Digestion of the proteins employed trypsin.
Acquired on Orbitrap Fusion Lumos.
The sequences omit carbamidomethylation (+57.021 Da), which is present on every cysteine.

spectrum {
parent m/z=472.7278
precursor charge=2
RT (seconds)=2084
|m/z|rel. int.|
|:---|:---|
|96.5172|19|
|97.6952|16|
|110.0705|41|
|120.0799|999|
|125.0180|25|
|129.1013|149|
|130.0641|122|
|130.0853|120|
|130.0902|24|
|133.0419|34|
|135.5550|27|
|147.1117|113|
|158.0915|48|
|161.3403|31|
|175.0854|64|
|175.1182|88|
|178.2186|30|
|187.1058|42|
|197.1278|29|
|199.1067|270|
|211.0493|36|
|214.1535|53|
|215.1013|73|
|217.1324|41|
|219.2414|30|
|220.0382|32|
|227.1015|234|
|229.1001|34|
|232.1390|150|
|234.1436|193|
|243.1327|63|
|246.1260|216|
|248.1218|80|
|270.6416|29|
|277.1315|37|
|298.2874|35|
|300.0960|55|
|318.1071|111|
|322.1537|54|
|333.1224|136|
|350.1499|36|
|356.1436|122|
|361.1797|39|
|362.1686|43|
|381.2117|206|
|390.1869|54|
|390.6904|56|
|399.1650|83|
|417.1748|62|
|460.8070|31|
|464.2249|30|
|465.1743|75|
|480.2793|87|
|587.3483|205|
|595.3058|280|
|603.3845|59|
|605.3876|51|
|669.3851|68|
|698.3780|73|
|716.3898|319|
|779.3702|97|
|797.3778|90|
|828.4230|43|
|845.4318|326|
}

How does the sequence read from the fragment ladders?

The precursor sits at m/z 472.7278 with charge 2+, so the neutral mass is 943.441 Da.

The y ladder begins at 19.018 (water plus a proton) and is read from the C-terminus:
y1 147.1117: +128.0939 = K
y2 234.1436: +87.0319 = S
y3 381.2117: +147.0681 = F
y4 480.2793: +99.0676 = V
y5 595.3058: +115.0265 = D
y? 797.3778: +202.0720 = a gap (could be A + M, or D + S, in either order)
Last y -> MH+ (whole peptide): 147.07 = F

b series, N-terminal residue first, counted from a proton (1.007):
b2 350.1499: +349.1426 = a gap (could be W + Y, in either order)
b3 465.1743: +115.0244 = D

What the steps support is F[202.0720]DVFSK; they leave the rest open.

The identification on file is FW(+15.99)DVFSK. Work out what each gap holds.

202.0720 = W(+15.99) (calculated 202.074)
Its calculated mass is 943.444 Da, and the precursor gives 943.441.

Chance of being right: 90%
Interpreted peaks:
y(1)+ 147.11
y(2)+ 234.14
y(3)+ 381.21
y(4)+ 480.28
y(5)+ 595.31
y(6)+ 797.38
b(2)+ 350.15
b(3)+ 465.17
y(1)-H2O+ 129.10
y(1)-NH3+ 130.09
y(6)-H2O+ 779.37
y(6)-H2O++ 390.19
a(2)+ 322.15
internal DVF 362.17
internal W(+15.99)DV 417.17
immonium F 120.08